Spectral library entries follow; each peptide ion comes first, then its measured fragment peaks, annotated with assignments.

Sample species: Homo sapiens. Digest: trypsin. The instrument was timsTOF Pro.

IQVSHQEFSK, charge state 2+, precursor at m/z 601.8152
1089.5317 = 19 [y(9)]
1047.4727 = 16
1015.4760 = 22
961.4752 = 100 [y(8)]
957.3679 = 17
898.4026 = 52
863.3900 = 37
862.4122 = 85 [y(7)]
844.3862 = 19 [y(7)-H2O]
812.4775 = 28
789.3885 = 16
742.2979 = 20
629.2629 = 18
612.3026 = 36
593.7985 = 17
589.3237 = 16
581.2629 = 19
569.8372 = 19
565.3042 = 39 [b(5)]
554.2457 = 16
551.7432 = 23
549.7623 = 27
547.3006 = 20 [b(5)-H2O]
539.2590 = 18
537.2552 = 19 [y(9)-NH3++ 13C]
536.7561 = 16 [y(9)-NH3++]
527.2607 = 20
510.2466 = 24 [y(4)]
490.2622 = 16
479.1810 = 24
475.2432 = 22
463.7205 = 17
459.7383 = 21
437.7563 = 17
423.2046 = 17
391.2107 = 18
388.1893 = 18 [y(6)++]
387.2144 = 17
256.1107 = 16
234.1465 = 24 [y(2)]
Probability correct: 99%

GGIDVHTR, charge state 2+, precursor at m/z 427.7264
740.4593 = 2
740.4083 = 7 [y(6)]
691.1732 = 2
637.3111 = 7
627.3204 = 100 [y(5)]
610.2986 = 6 [y(5)-NH3]
610.2825 = 2
609.3095 = 6 [y(5)-H2O]
579.3096 = 2
579.2891 = 5 [b(6)]
514.3077 = 2
512.2952 = 50 [y(4)]
472.0917 = 2
470.7129 = 4
443.1665 = 2
418.7216 = 5 [precursor-H2O++]
413.2288 = 34 [y(3)]
399.2302 = 3
399.2176 = 4 [y(7)++]
397.2057 = 2
396.2153 = 4
396.1956 = 5 [y(3)-NH3]
395.2170 = 4 [y(3)-H2O]
390.7113 = 2 [y(7)-NH3++]
378.1909 = 4
370.7100 = 5 [y(6)++]
361.7022 = 3 [y(6)-H2O++]
360.3211 = 3
351.1954 = 3
344.1645 = 3
343.1676 = 5
343.1558 = 2 [b(4)]
342.1868 = 2
319.1433 = 2
316.6826 = 3
314.6692 = 6
314.1645 = 2 [y(5)++]
294.8130 = 2
276.1663 = 10 [y(2)]
239.1203 = 2
Probability correct: 99%